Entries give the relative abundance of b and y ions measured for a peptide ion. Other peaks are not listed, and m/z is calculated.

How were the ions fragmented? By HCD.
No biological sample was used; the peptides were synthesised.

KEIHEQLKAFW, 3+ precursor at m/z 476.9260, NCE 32
205.097 [100] <y1>, 254.648 [11] <b4(2+)>, 258.145 [5] <b2>, 319.169 [11] <b5(2+)>,
352.166 [34] <y2>, 371.229 [9] <b3>, 383.198 [12] <b6(2+)>, 423.203 [2] <y3>,
439.740 [7] <b7(2+)>, 503.788 [12] <b8(2+)>, 508.288 [30] <b4>, 529.775 [29] <y8(2+)>,
539.306 [29] <b9(2+)>, 551.298 [19] <y4>, 586.317 [9] <y9(2+)>, 612.840 [12] <b10(2+)>,
650.838 [13] <y10(2+)>, 664.382 [15] <y5>, 765.389 [10] <b6>, 792.440 [6] <y6>,
878.473 [26] <b7>, 921.483 [8] <y7>

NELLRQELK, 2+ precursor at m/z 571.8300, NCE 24
147.113 [42] <y1>, 244.093 [28] <b2>, 260.197 [86] <y2>, 357.177 [14] <b3>,
389.239 [5] <y3>, 442.235 [14] <b7(2+)>, 450.287 [35] <y7(2+)>, 498.777 [6] <b8(2+)>,
514.809 [11] <y8(2+)>, 626.362 [6] <b5>, 673.399 [10] <y5>, 786.483 [21] <y6>,
883.463 [100] <b7>, 899.567 [20] <y7>, 996.547 [67] <b8>

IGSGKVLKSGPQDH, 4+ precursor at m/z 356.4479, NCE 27
156.077 [20] <y1>, 171.113 [4] <b2>, 248.611 [15] <y4(2+)>, 271.104 [10] <y2>,
277.122 [6] <y5(2+)>, 320.638 [3] <y6(2+)>, 384.685 [11] <y7(2+)>, 389.216 [10] <y11(3+)>,
399.162 [2] <y3>, 418.226 [29] <y12(3+)>, 437.233 [100] <y13(3+)>, 441.227 [10] <y8(2+)>,
490.762 [15] <y9(2+)>, 496.215 [12] <y4>, 542.330 [13] <b6>, 553.237 [16] <y5>,
554.809 [4] <y10(2+)>, 583.320 [11] <y11(2+)>, 640.269 [30] <y6>, 768.363 [8] <y7>,
881.448 [3] <y8>

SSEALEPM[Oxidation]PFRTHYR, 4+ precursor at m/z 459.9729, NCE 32
175.071 [11] <b2>, 175.119 [11] <y1>, 238.124 [1] <y3(2+)>, 304.114 [6] <b3>,
326.175 [4] <y7(3+)>, 338.182 [2] <y2>, 366.699 [1] <y5(2+)>, 375.151 [11] <b4>,
407.538 [26] <y9(3+)>, 440.233 [3] <y6(2+)>, 475.241 [2] <y3>, 488.235 [5] <b5>,
488.759 [100] <y7(2+)>, 576.289 [4] <y4>, 610.803 [51] <y9(2+)>, 617.278 [3] <b6>,
675.325 [11] <y10(2+)>, 731.867 [5] <y11(2+)>, 767.385 [2] <y12(2+)>, 976.511 [1] <y7>

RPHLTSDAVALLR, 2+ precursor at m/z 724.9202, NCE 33
175.119 [100] <y1>, 254.161 [18] <b2>, 288.203 [9] <y2>, 404.209 [6] <b7(2+)>,
439.728 [26] <b8(2+)>, 489.262 [27] <b9(2+)>, 524.780 [28] <b10(2+)>, 571.393 [3] <y5>,
581.322 [7] <b11(2+)>, 598.343 [12] <y11(2+)>, 637.864 [6] <b12(2+)>, 642.430 [68] <y6>,
646.870 [11] <y12(2+)>, 807.411 [50] <b7>, 844.489 [6] <y8>, 878.448 [17] <b8>,
945.536 [21] <y9>, 977.516 [11] <b9>, 1048.553 [26] <b10>, 1058.620 [17] <y10>,
1161.637 [17] <b11>, 1195.679 [18] <y11>, 1274.722 [21] <b12>, 1292.732 [35] <y12>

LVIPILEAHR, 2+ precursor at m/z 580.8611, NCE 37
175.119 [18] <y1>, 213.160 [60] <b2>, 312.178 [3] <y2>, 313.174 [1] <y5(2+)>,
326.244 [1] <b3>, 369.716 [1] <y6(2+)>, 383.215 [16] <y3>, 418.243 [24] <y7(2+)>,
423.297 [1] <b4>, 474.785 [1] <y8(2+)>, 512.258 [15] <y4>, 625.342 [49] <y5>,
738.426 [18] <y6>, 835.478 [100] <y7>, 948.562 [10] <y8>

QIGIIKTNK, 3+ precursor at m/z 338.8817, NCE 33
147.113 [36] <y1>, 245.653 [5] <y4(2+)>, 261.156 [42] <y2>, 299.171 [8] <b3>,
302.195 [17] <y5(2+)>, 358.737 [3] <y6(2+)>, 362.203 [100] <y3>, 387.248 [23] <y7(2+)>,
490.298 [71] <y4>, 603.382 [48] <y5>, 773.488 [9] <y7>

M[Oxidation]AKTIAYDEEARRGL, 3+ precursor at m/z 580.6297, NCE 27
132.102 [1] <y1>, 189.123 [1] <y2>, 219.080 [18] <b2>, 286.685 [16] <y5(2+)>,
345.224 [2] <y3>, 347.175 [7] <b3>, 351.206 [9] <y6(2+)>, 415.728 [60] <y7(2+)>,
448.222 [6] <b4>, 455.721 [2] <b8(2+)>, 473.241 [2] <y8(2+)>, 520.242 [1] <b9(2+)>,
554.773 [7] <y9(2+)>, 561.307 [5] <b5>, 572.363 [1] <y5>, 590.291 [37] <y10(2+)>,
632.344 [4] <b6>, 646.833 [33] <y11(2+)>, 697.357 [100] <y12(2+)>, 761.405 [38] <y13(2+)>,
795.407 [1] <b7>, 796.923 [13] <y14(2+)>, 910.434 [8] <b8>, 1039.476 [1] <b9>,
1168.519 [1] <b10>

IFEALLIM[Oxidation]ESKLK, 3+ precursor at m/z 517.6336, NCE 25
147.113 [3] <y1>, 238.166 [1] <y4(2+)>, 260.197 [2] <y2>, 261.160 [19] <b2>,
376.205 [2] <y6(2+)>, 388.292 [1] <y3>, 390.202 [3] <b3>, 432.747 [4] <y7(2+)>,
461.239 [4] <b4>, 475.324 [2] <y4>, 489.289 [5] <y8(2+)>, 545.831 [10] <y9(2+)>,
574.324 [5] <b5>, 581.349 [21] <y10(2+)>, 604.366 [4] <y5>, 645.871 [100] <y11(2+)>,
687.408 [13] <b6>, 719.405 [93] <y12(2+)>, 751.402 [11] <y6>, 800.492 [2] <b7>,
864.486 [10] <y7>, 977.570 [6] <y8>, 1090.654 [1] <y9>, 1161.691 [1] <y10>,
1291.697 [1] <b11>

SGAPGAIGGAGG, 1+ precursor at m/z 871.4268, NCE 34
133.061 [6] <y2>, 145.061 [3] <b2>, 204.098 [6] <y3>, 216.098 [7] <b3>,
261.119 [8] <y4>, 313.151 [13] <b4>, 318.141 [15] <y5>, 370.172 [18] <b5>,
431.225 [25] <y6>, 441.209 [84] <b6>, 502.262 [5] <y7>, 554.293 [24] <b7>,
559.283 [2] <y8>, 611.315 [5] <b8>, 656.336 [100] <y9>, 668.336 [6] <b9>,
727.373 [4] <y10>, 739.373 [6] <b10>, 796.395 [2] <b11>

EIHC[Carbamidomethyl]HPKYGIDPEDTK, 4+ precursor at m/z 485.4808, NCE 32
147.113 [33] <y1>, 243.134 [3] <b2>, 248.160 [78] <y2>, 295.145 [40] <y5(2+)>,
352.659 [4] <y6(2+)>, 363.187 [26] <y3>, 380.193 [10] <b3>, 450.880 [4] <b11(3+)>,
451.719 [3] <b7(2+)>, 467.233 [6] <y12(3+)>, 492.230 [24] <y4>, 520.577 [2] <y13(3+)>,
533.250 [3] <b8(2+)>, 561.761 [9] <b9(2+)>, 566.263 [6] <y14(3+)>, 583.290 [2] <y10(2+)>,
589.283 [100] <y5>, 618.303 [8] <b10(2+)>, 631.817 [4] <y11(2+)>, 675.817 [18] <b11(2+)>,
677.282 [7] <b5>, 704.310 [10] <y6>, 874.415 [2] <y8>

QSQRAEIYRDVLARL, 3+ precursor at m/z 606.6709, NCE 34
132.102 [44] <y1>, 216.098 [15] <b2>, 288.203 [4] <y2>, 350.672 [8] <b6(2+)>,
359.240 [22] <y3>, 421.764 [6] <y7(2+)>, 472.324 [28] <y4>, 500.258 [4] <b4>,
503.296 [70] <y8(2+)>, 559.838 [100] <y9(2+)>, 566.797 [22] <b9(2+)>, 571.393 [47] <y5>,
624.310 [53] <b10(2+)>, 659.878 [45] <y11(2+)>, 673.844 [17] <b11(2+)>, 686.420 [51] <y6>,
700.337 [56] <b6>, 730.386 [32] <b12(2+)>, 765.905 [36] <b13(2+)>, 813.421 [16] <b7>